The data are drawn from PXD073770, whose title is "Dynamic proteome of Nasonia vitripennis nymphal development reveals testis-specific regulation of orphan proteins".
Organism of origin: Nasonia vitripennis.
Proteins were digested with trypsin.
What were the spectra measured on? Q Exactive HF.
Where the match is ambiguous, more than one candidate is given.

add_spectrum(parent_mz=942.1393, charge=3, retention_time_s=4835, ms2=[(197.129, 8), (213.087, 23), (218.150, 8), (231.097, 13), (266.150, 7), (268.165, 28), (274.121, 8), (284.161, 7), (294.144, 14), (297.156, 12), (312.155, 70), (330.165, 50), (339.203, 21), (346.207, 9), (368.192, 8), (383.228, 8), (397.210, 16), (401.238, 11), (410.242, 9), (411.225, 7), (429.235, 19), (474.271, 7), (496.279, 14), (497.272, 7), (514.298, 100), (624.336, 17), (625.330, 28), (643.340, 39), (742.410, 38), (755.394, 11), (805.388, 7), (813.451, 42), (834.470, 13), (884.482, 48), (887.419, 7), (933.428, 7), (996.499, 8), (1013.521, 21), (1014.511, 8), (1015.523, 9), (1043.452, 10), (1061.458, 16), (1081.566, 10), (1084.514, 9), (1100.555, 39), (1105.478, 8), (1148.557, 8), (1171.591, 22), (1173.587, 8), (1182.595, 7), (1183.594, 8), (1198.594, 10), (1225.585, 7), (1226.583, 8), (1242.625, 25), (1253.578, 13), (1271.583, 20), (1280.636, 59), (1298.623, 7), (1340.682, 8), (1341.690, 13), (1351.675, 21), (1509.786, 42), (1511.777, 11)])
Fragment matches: y2 at 218.15 | y3 at 346.21 | y5 at 514.30 | y6 at 643.34 | y7 at 742.41 | y8 at 813.45 | y9 at 884.48 | y10 at 1013.52 | y11 at 1100.56 | y12 at 1171.59 | y13 at 1242.63 | y14 at 1341.69 | y16 at 1509.79 | y16^2 at 755.39 | y24^2 at 1198.59 | b2 at 231.10 | b3 at 330.17 | b4 at 429.24 | b10 at 1105.48 | y5-NH3 at 497.27 | y6-H2O at 625.33 | y10-NH3 at 996.50 | y13-NH3 at 1225.59 | b2-H2O at 213.09 | b3-H2O at 312.16 | b4-H2O at 411.23 | a4 at 401.24 | internal VP at 197.13 | internal PVA at 268.17 | internal PAQ at 297.16 | internal QPI at 339.20 | internal PAQA at 368.19 | internal AVEP at 397.21 | internal PAVAA at 410.24 | y13-NH3 iso1 at 1226.58
Possible sequences:
1. ETVVPVAEVQPIPAVAASEAAVEPAQAK plus an iron(III) ion in place of three protons (+52.911 Da), site not determined, 90%
Protein match: Uncharacterized protein (A0A7M7IMA8)
Residues: 162-189
Protein's organism: Nasonia vitripennis
Neutral mass: 2823.396 Da